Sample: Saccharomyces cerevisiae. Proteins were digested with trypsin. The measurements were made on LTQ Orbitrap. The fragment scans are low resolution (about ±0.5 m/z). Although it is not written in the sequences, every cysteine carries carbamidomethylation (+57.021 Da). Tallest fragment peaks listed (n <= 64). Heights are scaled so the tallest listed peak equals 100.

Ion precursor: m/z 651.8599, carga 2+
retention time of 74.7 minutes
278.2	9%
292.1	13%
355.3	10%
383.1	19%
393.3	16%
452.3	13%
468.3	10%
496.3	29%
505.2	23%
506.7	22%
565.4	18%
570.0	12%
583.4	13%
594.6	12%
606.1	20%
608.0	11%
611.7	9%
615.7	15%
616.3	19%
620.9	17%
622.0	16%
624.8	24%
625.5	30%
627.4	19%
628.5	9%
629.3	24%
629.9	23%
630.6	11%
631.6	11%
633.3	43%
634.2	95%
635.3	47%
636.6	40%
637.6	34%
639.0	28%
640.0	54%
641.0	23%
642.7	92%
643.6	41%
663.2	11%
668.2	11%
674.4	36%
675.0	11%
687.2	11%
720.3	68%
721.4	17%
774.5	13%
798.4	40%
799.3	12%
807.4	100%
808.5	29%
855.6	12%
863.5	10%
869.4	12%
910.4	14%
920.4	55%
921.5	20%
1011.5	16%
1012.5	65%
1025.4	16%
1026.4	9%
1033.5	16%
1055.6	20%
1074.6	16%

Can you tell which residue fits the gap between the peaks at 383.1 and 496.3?
Gap 113.2: leucine or isoleucine (L/I), residue mass 113.1.

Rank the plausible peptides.
VGIILSGGNVDMK
Certainty: 99%

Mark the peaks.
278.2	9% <y2>
292.1	13% <?>
355.3	10% <a4>
383.1	19% <b4>
393.3	16% <y3>
452.3	13% <?>
468.3	10% <a5>
496.3	29% <b5>
505.2	23% <?>
506.7	22% <?>
565.4	18% <?>
570.0	12% <?>
583.4	13% <b6>
594.6	12% <?>
606.1	20% <y5>
608.0	11% <?>
611.7	9% <?>
615.7	15% <?>
616.3	19% <?>
620.9	17% <?>
622.0	16% <?>
624.8	24% <?>
625.5	30% <?>
627.4	19% <?>
628.5	9% <?>
629.3	24% <?>
629.9	23% <?>
630.6	11% <?>
631.6	11% <?>
633.3	43% <?>
634.2	95% <?>
635.3	47% <?>
636.6	40% <?>
637.6	34% <?>
639.0	28% <?>
640.0	54% <?>
641.0	23% <?>
642.7	92% <precursor-H2O(2+)>
643.6	41% <?>
663.2	11% <y6>
668.2	11% <?>
674.4	36% <?>
675.0	11% <?>
687.2	11% <?>
720.3	68% <y7>
721.4	17% <y7 13C>
774.5	13% <?>
798.4	40% <?>
799.3	12% <?>
807.4	100% <y8>
808.5	29% <y8 13C>
855.6	12% <?>
863.5	10% <?>
869.4	12% <?>
910.4	14% <?>
920.4	55% <y9>
921.5	20% <y9 13C>
1011.5	16% <?>
1012.5	65% <?>
1025.4	16% <?>
1026.4	9% <?>
1033.5	16% <y10>
1055.6	20% <?>
1074.6	16% <?>

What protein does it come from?
L-threo-3-hydroxyaspartate ammonia-lyase (SRY1, P36007), residues 299 to 311.

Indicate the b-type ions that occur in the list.
b4, b5 and b6.